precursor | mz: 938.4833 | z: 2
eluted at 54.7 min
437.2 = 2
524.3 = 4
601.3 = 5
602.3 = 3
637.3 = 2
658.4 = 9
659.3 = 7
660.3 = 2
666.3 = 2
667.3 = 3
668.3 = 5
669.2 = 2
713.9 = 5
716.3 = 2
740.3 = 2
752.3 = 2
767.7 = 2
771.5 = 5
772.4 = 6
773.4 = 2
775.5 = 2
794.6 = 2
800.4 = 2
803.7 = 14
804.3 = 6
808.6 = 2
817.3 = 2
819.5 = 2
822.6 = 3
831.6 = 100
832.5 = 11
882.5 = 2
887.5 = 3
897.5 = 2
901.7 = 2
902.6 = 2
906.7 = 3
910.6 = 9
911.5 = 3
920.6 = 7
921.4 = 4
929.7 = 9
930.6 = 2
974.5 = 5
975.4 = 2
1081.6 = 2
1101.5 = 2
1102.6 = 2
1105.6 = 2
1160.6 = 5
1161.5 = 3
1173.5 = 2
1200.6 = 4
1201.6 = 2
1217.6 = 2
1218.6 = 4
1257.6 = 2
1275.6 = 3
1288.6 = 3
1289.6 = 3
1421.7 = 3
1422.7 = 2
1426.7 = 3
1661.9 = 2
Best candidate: IPTYLQWSSYLSYVR
Confidence in the match: 0.85
Modified residues: none | Formula: C90H130N20O24 | Matched intensity: 15% | Peptide ends: one end was not made by the enzyme
Peak assignments: y3 (437.2), y4 (524.3), y5 (637.3), y6 (800.4), y7 (887.5), b7 (902.6), parent-H2O++ (929.7), y8 (974.5), y8 iso1 (975.4), y9 (1160.6), y9 iso1 (1161.5), y10 (1288.6), y10 iso1 (1289.6), b12-H2O (1421.7)

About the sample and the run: Acquisition: CID on Orbitrap Fusion ETD. Low-resolution MS/MS; allow 0.5 m/z on fragment masses. The sample consists of synthetic peptides.